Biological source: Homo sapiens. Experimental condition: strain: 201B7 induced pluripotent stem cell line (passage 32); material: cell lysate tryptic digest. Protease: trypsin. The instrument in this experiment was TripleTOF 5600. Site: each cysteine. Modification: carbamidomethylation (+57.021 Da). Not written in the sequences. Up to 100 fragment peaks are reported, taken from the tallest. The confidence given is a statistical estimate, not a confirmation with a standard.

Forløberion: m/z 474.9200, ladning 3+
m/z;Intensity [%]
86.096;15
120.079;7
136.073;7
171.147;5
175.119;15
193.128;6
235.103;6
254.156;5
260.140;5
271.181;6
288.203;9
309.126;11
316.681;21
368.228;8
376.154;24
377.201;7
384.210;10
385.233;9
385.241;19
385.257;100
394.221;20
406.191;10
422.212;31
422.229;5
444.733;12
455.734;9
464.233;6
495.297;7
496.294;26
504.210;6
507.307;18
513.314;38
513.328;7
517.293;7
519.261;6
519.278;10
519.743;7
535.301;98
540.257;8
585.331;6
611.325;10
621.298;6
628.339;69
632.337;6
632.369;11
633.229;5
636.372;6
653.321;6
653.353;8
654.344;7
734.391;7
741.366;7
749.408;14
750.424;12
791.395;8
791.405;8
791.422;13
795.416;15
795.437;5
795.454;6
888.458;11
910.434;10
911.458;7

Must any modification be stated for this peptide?
Negative.

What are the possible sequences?
GGGHILPYDQPLR (confidence 0.99)

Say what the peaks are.
175.119 y_1, 288.203 y_2, 385.257 y_3, 193.128 y_3^2, 513.314 y_4, 628.339 y_5, 791.405 y_6, 888.458 y_7, 444.733 y_7^2, 309.126 b_4, 422.212 b_5, 535.301 b_6, 316.681 b_7^2, 795.416 b_8, 910.434 b_9, 271.181 y_2-17, 368.228 y_3-17, 496.294 y_4-17, 611.325 y_5-17, 517.293 b_6-18, 394.221 a_5, 507.307 a_6, 504.210 PYDQ internal, 86.096 L/I immonium, 136.073 Y immonium

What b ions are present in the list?
b4, b5, b6, b7, b8 and b9.

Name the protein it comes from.
Probable serine carboxypeptidase CPVL (CPVL, Q9H3G5), residues 445 to 457.

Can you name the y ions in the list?
y1, y2, y3, y4, y5, y6 and y7.